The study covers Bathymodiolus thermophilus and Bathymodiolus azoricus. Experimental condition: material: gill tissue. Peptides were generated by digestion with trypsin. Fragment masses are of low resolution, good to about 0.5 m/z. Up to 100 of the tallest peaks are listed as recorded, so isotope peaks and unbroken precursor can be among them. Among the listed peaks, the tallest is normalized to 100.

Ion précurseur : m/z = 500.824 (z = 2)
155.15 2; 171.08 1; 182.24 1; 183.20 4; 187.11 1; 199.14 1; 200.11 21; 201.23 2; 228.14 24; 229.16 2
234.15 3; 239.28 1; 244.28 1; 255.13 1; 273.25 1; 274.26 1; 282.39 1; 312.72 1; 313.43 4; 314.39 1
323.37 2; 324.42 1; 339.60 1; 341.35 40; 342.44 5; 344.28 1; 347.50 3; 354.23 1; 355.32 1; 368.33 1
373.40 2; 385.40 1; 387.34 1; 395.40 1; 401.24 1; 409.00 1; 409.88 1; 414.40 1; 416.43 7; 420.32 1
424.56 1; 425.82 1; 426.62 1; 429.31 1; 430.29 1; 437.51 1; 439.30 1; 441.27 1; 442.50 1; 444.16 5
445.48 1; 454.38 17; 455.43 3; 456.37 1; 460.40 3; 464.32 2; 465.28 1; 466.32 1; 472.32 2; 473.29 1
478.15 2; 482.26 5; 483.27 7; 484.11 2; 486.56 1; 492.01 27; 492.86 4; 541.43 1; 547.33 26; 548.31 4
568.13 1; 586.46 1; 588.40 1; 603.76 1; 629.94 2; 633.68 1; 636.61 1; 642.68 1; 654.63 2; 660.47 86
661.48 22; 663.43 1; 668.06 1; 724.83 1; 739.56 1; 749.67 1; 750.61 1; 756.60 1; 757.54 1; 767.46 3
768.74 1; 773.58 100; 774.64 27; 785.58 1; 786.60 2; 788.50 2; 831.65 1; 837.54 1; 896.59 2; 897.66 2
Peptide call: NLLISLLSK
Est. probability: 0.99
Other possibilities: n/a
Mods: none | Chemical formula: C46H85N11O13 | Theoretical neutral mass: 999.6328 Da | Intensity explained: 76% | Backbone bonds with an ion: 5 of 8 | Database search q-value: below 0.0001 | Observed mass: 999.633 Da | Order not fixed by the main ion series: N1-L2, S8-K9
Labelled peaks: y2 234.15; y4 460.40; y5 547.33; y6 660.47; y7 773.58; b2 228.14; b3 341.35; b4 454.38; b7 767.46; a2 200.11; p-H2O^2 492.01; b4 iso1 455.43; y5 iso1 548.31; y6 iso1 661.48; y7 iso1 774.64